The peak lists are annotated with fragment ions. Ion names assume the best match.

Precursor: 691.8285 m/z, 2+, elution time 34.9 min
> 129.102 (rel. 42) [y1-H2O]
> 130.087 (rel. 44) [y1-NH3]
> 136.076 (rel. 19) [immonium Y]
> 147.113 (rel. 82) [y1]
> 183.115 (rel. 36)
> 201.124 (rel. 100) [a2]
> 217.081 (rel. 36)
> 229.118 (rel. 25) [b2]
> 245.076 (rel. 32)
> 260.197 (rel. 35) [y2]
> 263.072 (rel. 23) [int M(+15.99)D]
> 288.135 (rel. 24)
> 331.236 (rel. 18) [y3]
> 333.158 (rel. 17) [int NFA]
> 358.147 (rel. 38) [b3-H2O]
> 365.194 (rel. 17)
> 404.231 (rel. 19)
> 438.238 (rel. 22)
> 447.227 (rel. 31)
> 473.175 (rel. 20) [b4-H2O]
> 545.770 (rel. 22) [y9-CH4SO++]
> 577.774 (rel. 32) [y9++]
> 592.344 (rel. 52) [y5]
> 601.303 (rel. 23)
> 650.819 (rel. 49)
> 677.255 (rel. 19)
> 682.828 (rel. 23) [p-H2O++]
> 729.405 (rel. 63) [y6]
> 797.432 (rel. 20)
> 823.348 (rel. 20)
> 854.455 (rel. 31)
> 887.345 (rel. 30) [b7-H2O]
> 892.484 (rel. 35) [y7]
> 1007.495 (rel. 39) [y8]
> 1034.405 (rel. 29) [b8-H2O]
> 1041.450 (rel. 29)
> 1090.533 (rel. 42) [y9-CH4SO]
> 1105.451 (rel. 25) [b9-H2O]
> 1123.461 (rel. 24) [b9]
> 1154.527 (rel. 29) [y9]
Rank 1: EVM(+15.99)DYHNFALK
Estimated probability: 99%
Formula: C62H91N15O19S
Theoretical neutral mass: 1381.6336 Da
Mass error: +6.4 ppm
Intensity explained: 69%
Bonds covered: 8 of 10
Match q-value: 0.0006
Observed mass: 1381.642 Da

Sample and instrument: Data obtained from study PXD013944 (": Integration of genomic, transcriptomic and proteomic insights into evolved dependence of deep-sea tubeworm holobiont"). Recorded for this sample: organism: Paraescarpia echinospica with endosymbiont; material: trophosome; setting: deep-sea cold seep. The proteins had been digested by trypsin. The instrument in this experiment was LTQ Orbitrap.